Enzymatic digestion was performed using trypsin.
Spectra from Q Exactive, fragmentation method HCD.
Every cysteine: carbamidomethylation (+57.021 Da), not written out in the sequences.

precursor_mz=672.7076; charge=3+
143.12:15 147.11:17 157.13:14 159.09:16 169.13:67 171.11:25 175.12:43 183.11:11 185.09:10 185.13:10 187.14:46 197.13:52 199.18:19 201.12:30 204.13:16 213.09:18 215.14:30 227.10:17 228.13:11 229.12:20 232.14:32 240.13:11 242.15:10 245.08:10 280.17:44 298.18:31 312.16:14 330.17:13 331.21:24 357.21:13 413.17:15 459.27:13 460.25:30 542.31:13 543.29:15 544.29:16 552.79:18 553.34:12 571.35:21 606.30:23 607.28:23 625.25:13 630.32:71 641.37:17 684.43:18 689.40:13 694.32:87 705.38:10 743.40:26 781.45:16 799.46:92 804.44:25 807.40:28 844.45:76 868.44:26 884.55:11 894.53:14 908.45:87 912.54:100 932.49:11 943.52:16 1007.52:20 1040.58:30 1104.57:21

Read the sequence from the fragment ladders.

Precursor m/z 672.7076, charge 3+, neutral mass 2015.101 Da.

From a start of water plus a proton (19.018), the y ions read from the C-terminal end:
y1 175.12: +156.10 = R
y2 232.14: +57.02 = G
y3 331.21: +99.07 = V
y4 460.25: +129.04 = E
y5 607.28: +147.03 = M(+15.99)
y6 694.32: +87.04 = S
y7 807.40: +113.08 = L/I
y8 908.45: +101.05 = T
y9 1007.52: +99.07 = V
y10 1104.57: +97.05 = P
Interval from the last y ion to the full peptide (MH+): 911.54 = residues not identified by this step

From the N-terminus, the b series, with one proton (1.007) as its origin:
b ion 357.21: +356.20 = residues not identified by this step
b ion 571.35: +214.14 = maybe L/I + T; order not shown
b ion 684.43: +113.08 = L/I
b ion 799.46: +115.03 = D
b ion 912.54: +113.08 = L/I

From these steps alone: <gap 356.20><gap 214.14>LDLPVTLSM(ox)EVGR. L is written for L/I.

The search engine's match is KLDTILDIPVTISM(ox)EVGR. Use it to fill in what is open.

The gap of 356.20 is KLD, calculated 356.206.
The gap of 214.14 is TI, calculated 214.132.
The whole peptide comes to 2015.097 Da, against 2015.101 measured.

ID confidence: very strong
Fragment assignments: 175.12 -> y1, 232.14 -> y2, 331.21 -> y3, 460.25 -> y4, 607.28 -> y5, 694.32 -> y6, 807.40 -> y7, 908.45 -> y8, 1007.52 -> y9, 1104.57 -> y10, 552.79 -> y10(2+), 357.21 -> b3, 571.35 -> b5, 684.43 -> b6, 799.46 -> b7, 912.54 -> b8, 543.29 -> y5-CH4SO, 630.32 -> y6-CH4SO, 743.40 -> y7-CH4SO, 844.45 -> y8-CH4SO, 943.52 -> y9-CH4SO, 1040.58 -> y10-CH4SO, 553.34 -> b5-H2O, 781.45 -> b7-H2O, 894.53 -> b8-H2O, 884.55 -> a8, 169.13 -> internal PV-CO, 183.11 -> internal VT-H2O, 187.14 -> internal TI-CO, 197.13 -> internal PV, 201.12 -> internal VT, 215.14 -> internal TI, 229.12 -> internal LD, 280.17 -> internal PVT-H2O, 298.18 -> internal PVT, 312.16 -> internal LDT-H2O, 330.17 -> internal LDT